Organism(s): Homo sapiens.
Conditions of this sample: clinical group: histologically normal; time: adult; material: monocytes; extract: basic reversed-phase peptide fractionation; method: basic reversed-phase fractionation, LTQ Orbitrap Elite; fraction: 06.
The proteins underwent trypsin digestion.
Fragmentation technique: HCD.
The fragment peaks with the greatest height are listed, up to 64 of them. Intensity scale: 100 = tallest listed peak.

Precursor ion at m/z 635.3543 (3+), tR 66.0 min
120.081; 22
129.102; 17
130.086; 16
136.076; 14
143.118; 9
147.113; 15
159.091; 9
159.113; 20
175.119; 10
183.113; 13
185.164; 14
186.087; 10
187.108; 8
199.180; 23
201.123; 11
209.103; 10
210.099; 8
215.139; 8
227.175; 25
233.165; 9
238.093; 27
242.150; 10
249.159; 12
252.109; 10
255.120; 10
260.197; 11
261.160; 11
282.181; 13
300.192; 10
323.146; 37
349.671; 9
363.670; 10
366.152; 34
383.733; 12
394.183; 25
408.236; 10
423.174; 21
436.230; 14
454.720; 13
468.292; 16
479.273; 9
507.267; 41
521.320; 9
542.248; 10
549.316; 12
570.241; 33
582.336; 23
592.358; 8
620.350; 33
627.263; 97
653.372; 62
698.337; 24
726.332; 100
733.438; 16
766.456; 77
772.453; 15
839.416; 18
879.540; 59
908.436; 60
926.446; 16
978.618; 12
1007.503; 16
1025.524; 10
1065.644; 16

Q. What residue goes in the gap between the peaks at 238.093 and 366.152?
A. A difference of 128.059 is observed; it matches glutamine (Q), residue mass 128.059.

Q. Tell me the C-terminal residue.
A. Lysine, written K.

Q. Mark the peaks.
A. 147.113 is y1; 260.197 is y2; 468.292 is y4; 582.336 is y5; 653.372 is y6; 766.456 is y7; 383.733 is y7^2; 879.540 is y8; 978.618 is y9; 1065.644 is y10; 238.093 is b2; 366.152 is b3; 423.174 is b4; 570.241 is b5; 627.263 is b6; 726.332 is b7; 363.670 is b7^2; 839.416 is b8; 926.446 is b9; 1025.524 is b10; 129.102 is y1-H2O; 130.086 is y1-NH3; 908.436 is b9-H2O; 454.720 is b9-H2O^2; 1007.503 is b10-H2O; 210.099 is a2; 542.248 is a5; 698.337 is a7; 159.113 is SV-CO internal; 183.113 is LS-H2O internal; 186.087 is QG internal; 187.108 is SV internal; 199.180 is IL-CO internal; 201.123 is LS internal; 209.103 is HA internal; 227.175 is IL internal; 252.109 is NH internal; 282.181 is VLS-H2O internal; 300.192 is VLS internal; 323.146 is HQG internal; 394.183 is ANHA internal; 436.230 is LANH internal; 120.081 is imm. F

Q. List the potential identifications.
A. [Carbamyl]-GHQGFGVLSVILANHAIK
Est. probability: 99%

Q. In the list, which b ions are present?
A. b2, b3, b4, b5, b6, b7, b8, b9 and b10.

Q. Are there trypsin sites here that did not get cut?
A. No, none.

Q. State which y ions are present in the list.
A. y1, y2, y4, y5, y6, y7, y8, y9 and y10.

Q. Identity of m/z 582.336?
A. That peak, m/z 582.336, is y5: the last 5 residues (NHAIK), charge 1+.